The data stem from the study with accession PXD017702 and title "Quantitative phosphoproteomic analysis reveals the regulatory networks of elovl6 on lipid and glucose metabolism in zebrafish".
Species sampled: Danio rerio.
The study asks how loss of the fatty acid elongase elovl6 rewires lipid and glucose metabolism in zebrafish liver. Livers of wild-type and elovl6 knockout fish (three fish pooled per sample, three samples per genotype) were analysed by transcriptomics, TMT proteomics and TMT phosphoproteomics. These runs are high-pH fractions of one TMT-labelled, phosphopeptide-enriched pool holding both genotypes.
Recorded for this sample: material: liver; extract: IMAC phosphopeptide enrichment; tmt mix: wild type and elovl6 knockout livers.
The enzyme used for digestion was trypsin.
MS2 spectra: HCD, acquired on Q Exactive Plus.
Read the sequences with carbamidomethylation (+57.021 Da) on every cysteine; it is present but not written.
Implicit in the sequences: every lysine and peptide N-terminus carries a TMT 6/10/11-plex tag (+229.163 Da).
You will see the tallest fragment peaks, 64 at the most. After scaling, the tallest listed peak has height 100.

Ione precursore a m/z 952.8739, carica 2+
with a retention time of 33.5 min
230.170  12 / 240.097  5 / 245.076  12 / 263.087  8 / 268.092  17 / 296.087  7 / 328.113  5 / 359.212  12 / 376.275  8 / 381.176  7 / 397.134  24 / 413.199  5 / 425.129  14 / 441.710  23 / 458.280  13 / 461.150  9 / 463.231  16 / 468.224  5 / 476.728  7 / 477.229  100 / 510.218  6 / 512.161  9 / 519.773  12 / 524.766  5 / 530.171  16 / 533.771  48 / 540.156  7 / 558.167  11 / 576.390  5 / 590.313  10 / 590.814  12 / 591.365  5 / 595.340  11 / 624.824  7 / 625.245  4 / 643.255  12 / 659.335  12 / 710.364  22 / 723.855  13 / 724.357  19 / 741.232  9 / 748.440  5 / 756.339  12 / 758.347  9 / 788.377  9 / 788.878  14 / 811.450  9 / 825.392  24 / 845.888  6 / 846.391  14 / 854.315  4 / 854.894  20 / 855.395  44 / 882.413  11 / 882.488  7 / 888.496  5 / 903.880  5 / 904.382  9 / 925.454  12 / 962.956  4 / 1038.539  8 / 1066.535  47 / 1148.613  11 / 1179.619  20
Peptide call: EVHDDGALLS(+79.97)S(+79.97)EED, probability 99%
Modified residues: phosphorylation on S10 and phosphorylation on S11
Formula: C69[13C]4H116N17[15N]O37P2
Monoisotopic mass: 1903.7329 Da
Mass error: +0.2 ppm
Share of listed intensity explained: 48%
Backbone bonds with an ion: 10 of 13
Peak identities:
230.170  12 cleaved tag / 240.097  5 unassigned / 245.076  12 y2-H2O / 263.087  8 y2 / 268.092  17 unassigned / 296.087  7 unassigned / 328.113  5 unassigned / 359.212  12 b1 / 376.275  8 unassigned / 381.176  7 unassigned / 397.134  24 unassigned / 413.199  5 unassigned / 425.129  14 unassigned / 441.710  23 unassigned / 458.280  13 b2 / 461.150  9 y4-H3PO4 / 463.231  16 unassigned / 468.224  5 b7-H2O²⁺ / 476.728  7 unassigned / 477.229  100 b7²⁺ / 510.218  6 unassigned / 512.161  9 unassigned / 519.773  12 unassigned / 524.766  5 b8-H2O²⁺ / 530.171  16 unassigned / 533.771  48 b8²⁺ / 540.156  7 unassigned / 558.167  11 unassigned / 576.390  5 unassigned / 590.313  10 b9²⁺ / 590.814  12 b9²⁺ M+1 / 591.365  5 unassigned / 595.340  11 b3 / 624.824  7 b10-H3PO4²⁺ / 625.245  4 unassigned / 643.255  12 unassigned / 659.335  12 unassigned / 710.364  22 b4 / 723.855  13 unassigned / 724.357  19 unassigned / 741.232  9 y6-H3PO4 / 748.440  5 unassigned / 756.339  12 unassigned / 758.347  9 unassigned / 788.377  9 unassigned / 788.878  14 unassigned / 811.450  9 unassigned / 825.392  24 b5 / 845.888  6 unassigned / 846.391  14 unassigned / 854.315  4 y7-H3PO4 / 854.894  20 unassigned / 855.395  44 unassigned / 882.413  11 b6 / 882.488  7 unassigned / 888.496  5 unassigned / 903.880  5 p-H3PO4²⁺ / 904.382  9 p-H3PO4²⁺ M+1 / 925.454  12 unassigned / 962.956  4 unassigned / 1038.539  8 a8 / 1066.535  47 b8 / 1148.613  11 unassigned / 1179.619  20 b9